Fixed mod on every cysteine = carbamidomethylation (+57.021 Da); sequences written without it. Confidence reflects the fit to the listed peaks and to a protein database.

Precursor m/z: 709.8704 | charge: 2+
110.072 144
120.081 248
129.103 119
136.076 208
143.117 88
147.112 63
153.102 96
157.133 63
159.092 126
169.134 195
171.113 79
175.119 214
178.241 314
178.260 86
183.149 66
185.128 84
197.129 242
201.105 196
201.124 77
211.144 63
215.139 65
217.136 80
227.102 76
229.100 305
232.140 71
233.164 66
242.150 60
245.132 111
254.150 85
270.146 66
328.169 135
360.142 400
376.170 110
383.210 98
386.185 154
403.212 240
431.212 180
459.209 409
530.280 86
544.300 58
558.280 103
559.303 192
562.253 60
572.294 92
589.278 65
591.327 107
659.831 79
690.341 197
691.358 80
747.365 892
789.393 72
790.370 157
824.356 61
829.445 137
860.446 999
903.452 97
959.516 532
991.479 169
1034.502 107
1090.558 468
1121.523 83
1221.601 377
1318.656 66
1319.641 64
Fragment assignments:
* 175.119 = y(1)+ +R
* 232.140 = y(2)+ +G
* 790.370 = y(8)+
* 903.452 = y(9)+ +I
* 1121.523 = y(11)+ +SM
* 185.128 = b(2)+ +IA
* 157.133 = a(2)+
Peptide call: IALSMITAAEADGR
Certainty: fairly confident
PTMs: none | Molecular formula: C59H103N17O21S | Share of listed intensity explained: 7% | Cleavages seen: 6 of 13 | Measured neutral mass: 1417.726 Da
Probable second peptide in the scan: VPMMVLGMGVPMR (2+), giving b(2)+ 197.129, b(3)+ 328.169, y(3)+ 403.212, b(4)+ 459.209, b(5)+ 558.280, y(5)+ 559.303, y(6)+ 690.341, y(7)+ 747.365, y(8)+ 860.446, y(9)+ 959.516, y(10)+ 1090.558, y(11)+ 1221.601, y(12)+ 1318.656

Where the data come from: Biological source: Moorella thermoacetica ATCC 39073. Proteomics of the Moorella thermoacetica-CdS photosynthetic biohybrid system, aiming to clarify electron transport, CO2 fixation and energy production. Conditions of this sample: strain: ATCC 39073. Proteins were proteolysed with trypsin. For these measurements the instrument was Orbitrap Fusion Lumos and fragmentation was done by HCD.